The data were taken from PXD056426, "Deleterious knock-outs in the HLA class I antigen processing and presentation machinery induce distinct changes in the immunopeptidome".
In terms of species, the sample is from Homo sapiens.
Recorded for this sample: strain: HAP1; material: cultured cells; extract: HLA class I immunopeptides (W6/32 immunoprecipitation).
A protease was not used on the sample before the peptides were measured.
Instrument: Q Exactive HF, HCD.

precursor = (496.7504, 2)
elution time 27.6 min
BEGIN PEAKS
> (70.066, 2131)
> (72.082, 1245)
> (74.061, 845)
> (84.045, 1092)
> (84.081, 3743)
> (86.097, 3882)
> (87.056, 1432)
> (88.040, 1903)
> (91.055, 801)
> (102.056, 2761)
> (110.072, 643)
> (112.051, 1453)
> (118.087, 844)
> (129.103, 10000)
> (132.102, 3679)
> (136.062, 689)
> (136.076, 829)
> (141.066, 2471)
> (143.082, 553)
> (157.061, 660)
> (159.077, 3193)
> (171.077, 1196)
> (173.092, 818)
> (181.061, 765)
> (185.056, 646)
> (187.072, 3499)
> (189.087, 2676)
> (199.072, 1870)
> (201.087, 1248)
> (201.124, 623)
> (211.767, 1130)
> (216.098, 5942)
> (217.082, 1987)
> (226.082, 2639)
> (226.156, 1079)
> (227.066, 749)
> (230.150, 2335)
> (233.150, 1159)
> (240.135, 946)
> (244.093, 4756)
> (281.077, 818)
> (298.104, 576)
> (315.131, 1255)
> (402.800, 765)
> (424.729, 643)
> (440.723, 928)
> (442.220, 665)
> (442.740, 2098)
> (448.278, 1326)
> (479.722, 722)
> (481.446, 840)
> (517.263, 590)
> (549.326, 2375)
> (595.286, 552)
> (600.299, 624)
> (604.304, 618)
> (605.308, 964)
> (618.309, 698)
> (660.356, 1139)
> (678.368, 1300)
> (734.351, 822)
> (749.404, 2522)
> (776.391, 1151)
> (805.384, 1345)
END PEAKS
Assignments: 74.06 = immonium T; 84.05 = immonium E-H2O; 84.08 = immonium K-NH3; 86.10 = immonium L/I; 87.06 = a1; 102.06 = immonium E; 132.10 = y1; 216.10 = a2; 226.08 = b2-H2O; 227.07 = b2-NH3; 233.15 = y2; 244.09 = b2; 298.10 = b3-NH3; 315.13 = b3; 448.28 = y4; 549.33 = y5; 660.36 = y6-H2O; 678.37 = y6; 749.40 = y7
Best hit: NEAETKSTL (0.99)
Elemental formula: C40H69N11O18; Mass error: +4.1 ppm; Share of listed intensity explained: 41%; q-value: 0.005; Protein match: Kinesin heavy chain isoform 5C (KIF5C, O60282); Taxon: Homo sapiens; Neutral mass: 991.486 Da